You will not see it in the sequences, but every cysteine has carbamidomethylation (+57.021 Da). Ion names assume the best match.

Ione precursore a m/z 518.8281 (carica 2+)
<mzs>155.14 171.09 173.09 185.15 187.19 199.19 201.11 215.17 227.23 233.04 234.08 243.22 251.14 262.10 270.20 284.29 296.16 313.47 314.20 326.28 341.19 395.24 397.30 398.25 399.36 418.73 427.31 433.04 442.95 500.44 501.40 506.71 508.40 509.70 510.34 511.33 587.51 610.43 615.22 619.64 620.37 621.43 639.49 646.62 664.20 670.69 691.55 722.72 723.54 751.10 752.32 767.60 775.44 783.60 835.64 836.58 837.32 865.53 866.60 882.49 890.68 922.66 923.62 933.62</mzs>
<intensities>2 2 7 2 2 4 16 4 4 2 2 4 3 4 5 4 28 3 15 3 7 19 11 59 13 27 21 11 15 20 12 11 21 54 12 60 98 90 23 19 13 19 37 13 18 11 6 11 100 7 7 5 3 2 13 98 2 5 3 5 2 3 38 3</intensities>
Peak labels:
- 723.54: y7
- 836.58: y8
- 610.43: y6
- 511.33: y5
- 398.25: y4
- 509.70: precursor-H2O++
- 923.62: y9
- 639.49: b6
- 296.16: b3-H2O
- 418.73: y8++
- 508.40: b5-H2O
- 427.31: b4
- 621.43: b6-H2O
- 201.11: b2
- 314.20: b3
- 173.09: a2
- 341.19: y3
- 882.49: b9
- 767.60: b8
- 270.20: y2
- 155.14: y1
Proposed sequence: ISILVLGADK[Label:13C(6)15N(2)] [99%]
Mods: a heavy SILAC label on K10
Molecular formula: C41[13C]6H85N9[15N]2O14
Theoretical neutral mass: 1035.6419 Da
Error: -0.3 ppm
Intensity explained: 62%
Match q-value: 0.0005
Species: Staphylococcus aureus
Measured neutral mass: 1035.642 Da
Order taken from the database: none

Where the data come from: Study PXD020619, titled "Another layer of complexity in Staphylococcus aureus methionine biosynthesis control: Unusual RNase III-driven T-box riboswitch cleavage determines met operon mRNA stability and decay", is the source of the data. The sample was prepared from Staphylococcus aureus subsp. aureus str. Newman. Experimental condition: strain: Newman; material: cells; medium: chemically defined medium without methionine; treatment: methionine addition after methionine deprivation; dose: 10 mM methionine. The peptides result from digestion with trypsin. Expect fragment mass errors of up to 0.5 m/z.